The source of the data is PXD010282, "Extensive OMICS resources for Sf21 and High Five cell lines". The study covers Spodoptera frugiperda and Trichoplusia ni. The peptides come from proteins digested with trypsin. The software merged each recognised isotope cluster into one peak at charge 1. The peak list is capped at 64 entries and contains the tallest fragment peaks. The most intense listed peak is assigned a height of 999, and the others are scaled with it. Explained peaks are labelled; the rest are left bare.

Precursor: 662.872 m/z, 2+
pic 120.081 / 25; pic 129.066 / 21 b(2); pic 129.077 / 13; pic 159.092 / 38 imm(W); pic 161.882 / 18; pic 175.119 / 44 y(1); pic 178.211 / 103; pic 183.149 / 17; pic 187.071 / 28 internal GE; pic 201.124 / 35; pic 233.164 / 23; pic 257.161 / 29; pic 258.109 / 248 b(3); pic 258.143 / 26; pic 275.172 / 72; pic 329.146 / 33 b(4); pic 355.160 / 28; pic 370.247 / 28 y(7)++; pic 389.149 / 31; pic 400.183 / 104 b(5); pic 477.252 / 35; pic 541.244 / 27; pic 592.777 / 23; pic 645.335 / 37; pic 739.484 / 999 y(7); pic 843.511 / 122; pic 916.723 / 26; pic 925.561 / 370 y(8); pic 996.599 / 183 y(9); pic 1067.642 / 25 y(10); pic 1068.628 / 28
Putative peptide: AGEAAWPLAGLLR
Certainty: firm, 99%
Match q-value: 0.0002; From protein: Solute carrier family 2, facilitated glucose transporter member 1-like isoform X1 (LOC113508768, A0A7E5X353); Taxon: Trichoplusia ni